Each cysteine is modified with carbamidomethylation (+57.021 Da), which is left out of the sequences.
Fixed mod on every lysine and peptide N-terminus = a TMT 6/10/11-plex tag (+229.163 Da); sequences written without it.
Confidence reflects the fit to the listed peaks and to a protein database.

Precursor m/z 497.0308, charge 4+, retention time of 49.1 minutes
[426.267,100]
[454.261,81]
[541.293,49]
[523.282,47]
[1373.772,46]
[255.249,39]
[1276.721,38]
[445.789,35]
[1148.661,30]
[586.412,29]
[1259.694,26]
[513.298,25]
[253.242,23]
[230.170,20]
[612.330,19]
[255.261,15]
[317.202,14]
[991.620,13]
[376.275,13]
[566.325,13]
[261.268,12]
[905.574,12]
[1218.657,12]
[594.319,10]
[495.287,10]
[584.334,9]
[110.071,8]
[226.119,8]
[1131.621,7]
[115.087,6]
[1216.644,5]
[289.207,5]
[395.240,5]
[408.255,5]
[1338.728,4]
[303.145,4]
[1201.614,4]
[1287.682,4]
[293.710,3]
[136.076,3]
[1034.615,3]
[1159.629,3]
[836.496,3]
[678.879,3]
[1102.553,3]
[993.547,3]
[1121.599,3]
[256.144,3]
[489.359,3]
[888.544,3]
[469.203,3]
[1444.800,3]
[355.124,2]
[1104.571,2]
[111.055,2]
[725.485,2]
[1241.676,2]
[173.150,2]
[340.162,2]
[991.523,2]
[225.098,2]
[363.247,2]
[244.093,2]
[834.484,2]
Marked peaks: y1 376.275, y2 489.359, y3 586.412, y3++ 293.710, y5 905.574, y6 1034.615, y7 1148.661, y8 1276.721, y9 1373.772, y10 1444.800, b1 317.202, b2 454.261, b3 541.293, b4 612.330, y4-NH3 725.485, y4-NH3++ 363.247, y5-NH3 888.544, y7-NH3++ 566.325, y8-NH3 1259.694, y9-NH3++ 678.879, b3-H2O 523.282, b4-H2O 594.319, a1 289.207, a2 426.267, a3 513.298, a4 584.334, internal HS 225.098, internal PQ 226.119, internal NE 244.093, internal PQN 340.162, internal PQNE 469.203, imm. H 110.071, imm. Y 136.076, intact tag 230.170
Best match: SHSAPQNEYRPIK
ID confidence: 0.99
Modifications: only the fixed ones
Elemental formula: C82[13C]8H143N23[15N]2O25
Monoisotopic mass: 1984.0896 Da
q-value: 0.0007
Neutral mass: 1984.094 Da

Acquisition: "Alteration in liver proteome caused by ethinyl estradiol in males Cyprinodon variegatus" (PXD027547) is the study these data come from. The sample derives from Cyprinodon variegatus. Sample details: run type: fraction series; material: liver; sex: male; TMT mix: 5 ethinyl estradiol 100 ng/L pools and 5 solvent control (DMSO) pools; time: 7 days exposure. The sample was digested using trypsin. Analysis was carried out on LTQ Orbitrap Elite.